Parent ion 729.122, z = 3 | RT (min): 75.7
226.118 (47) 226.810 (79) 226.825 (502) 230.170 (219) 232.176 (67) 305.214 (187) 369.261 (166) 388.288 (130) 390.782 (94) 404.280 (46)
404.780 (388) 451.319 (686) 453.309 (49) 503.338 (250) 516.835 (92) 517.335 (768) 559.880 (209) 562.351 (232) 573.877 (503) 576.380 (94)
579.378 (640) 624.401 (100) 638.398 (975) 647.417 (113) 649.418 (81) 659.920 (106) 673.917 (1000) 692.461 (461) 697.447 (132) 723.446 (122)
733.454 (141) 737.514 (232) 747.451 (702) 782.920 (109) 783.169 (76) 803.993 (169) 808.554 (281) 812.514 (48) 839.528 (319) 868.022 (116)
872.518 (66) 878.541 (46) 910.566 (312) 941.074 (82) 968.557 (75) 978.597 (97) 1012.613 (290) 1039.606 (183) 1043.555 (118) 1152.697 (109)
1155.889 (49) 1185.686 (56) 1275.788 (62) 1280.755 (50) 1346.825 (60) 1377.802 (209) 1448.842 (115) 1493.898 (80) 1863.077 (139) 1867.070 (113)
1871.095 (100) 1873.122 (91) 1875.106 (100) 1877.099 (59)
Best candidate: [TMTpro]-K[TMTpro]APQIEAFLQK[TMTpro], secure, 99%
Mods: a TMTpro tag on the N-terminus, a TMTpro tag on K1 and a TMTpro tag on K11
Monoisotopic mass: 2184.3452 Da
Bonds covered: 10 of 10
Taxon: Bdellovibrio bacteriovorus
Neutral mass: 2184.344 Da
Order not shown by the fragments: none
Ions assigned: 226.118 is int. PQ, 305.214 is cleaved tag, 369.261 is b1++, 404.780 is b2++, 451.319 is y1, 453.309 is b3++, 517.335 is b4++, 562.351 is y2-NH3, 573.877 is b5++, 579.378 is y2, 638.398 is b6++, 673.917 is b7++, 692.461 is y3, 723.446 is precursor-NH3+++, 737.514 is b1, 747.451 is b8++, 803.993 is b9++, 808.554 is b2, 839.528 is y4, 868.022 is b10++, 910.566 is y5, 1039.606 is y6, 1152.697 is y7, 1275.788 is b6, 1280.755 is y8, 1346.825 is b7, 1377.802 is y9, 1448.842 is y10, 1493.898 is b8

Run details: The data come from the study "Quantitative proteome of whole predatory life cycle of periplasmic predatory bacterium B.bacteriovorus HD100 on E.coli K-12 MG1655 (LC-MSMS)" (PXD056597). The analysed material came from Bdellovibrio bacteriovorus HD100. Recorded for this sample: strain: HD100 and K-12 MG1655; material: cell pellet; genotype: wild type; medium: Ca/HEPES buffer. The peptides come from proteins digested with trypsin. Mass spectrometer: Orbitrap Fusion Lumos.